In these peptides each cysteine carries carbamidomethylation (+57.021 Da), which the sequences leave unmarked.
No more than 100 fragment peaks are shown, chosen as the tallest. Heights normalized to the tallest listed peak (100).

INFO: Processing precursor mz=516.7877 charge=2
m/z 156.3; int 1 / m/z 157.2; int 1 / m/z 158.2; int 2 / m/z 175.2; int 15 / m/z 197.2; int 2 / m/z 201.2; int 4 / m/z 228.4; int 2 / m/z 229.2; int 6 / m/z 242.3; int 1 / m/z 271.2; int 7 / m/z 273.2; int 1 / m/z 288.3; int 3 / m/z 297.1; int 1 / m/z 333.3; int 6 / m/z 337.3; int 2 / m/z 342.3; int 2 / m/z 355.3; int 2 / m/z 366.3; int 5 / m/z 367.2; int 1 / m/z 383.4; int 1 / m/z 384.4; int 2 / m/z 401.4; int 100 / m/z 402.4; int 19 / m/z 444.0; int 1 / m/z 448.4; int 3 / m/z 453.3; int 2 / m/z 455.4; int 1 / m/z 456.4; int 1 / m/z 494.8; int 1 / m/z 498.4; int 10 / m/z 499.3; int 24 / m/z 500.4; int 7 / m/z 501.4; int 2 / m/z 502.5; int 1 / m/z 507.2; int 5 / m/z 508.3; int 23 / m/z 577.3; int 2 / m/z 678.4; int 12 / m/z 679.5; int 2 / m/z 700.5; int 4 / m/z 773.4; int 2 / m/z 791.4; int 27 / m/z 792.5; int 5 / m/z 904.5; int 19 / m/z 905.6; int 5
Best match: KILTEDSAR [99%]
Mods: none; Elemental formula: C43H77N13O16; Calculated monoisotopic mass: 1031.5611 Da; Mass error: -0.3 ppm; Intensity explained: 31%; Bond coverage: 7 of 8; Precursor neutral mass: 1031.561 Da; Order taken from the database: S7-A8
Explained peaks: 175.2 = y1; 229.2 = y2-NH3; 333.3 = y3; 448.4 = y4; 456.4 = b4; 577.3 = y5; 678.4 = y6; 679.5 = y6 isotope; 700.5 = b6; 791.4 = y7; 792.5 = y7 isotope; 904.5 = y8; 905.6 = y8 isotope

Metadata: The sample originates from Arabidopsis thaliana. Conditions of this sample: material: recombinant phototropin2 protein. For digestion, trypsin was used. The experiment used LTQ Orbitrap as its mass spectrometer. Fragments were measured at unit resolution, so match them within 0.5 m/z.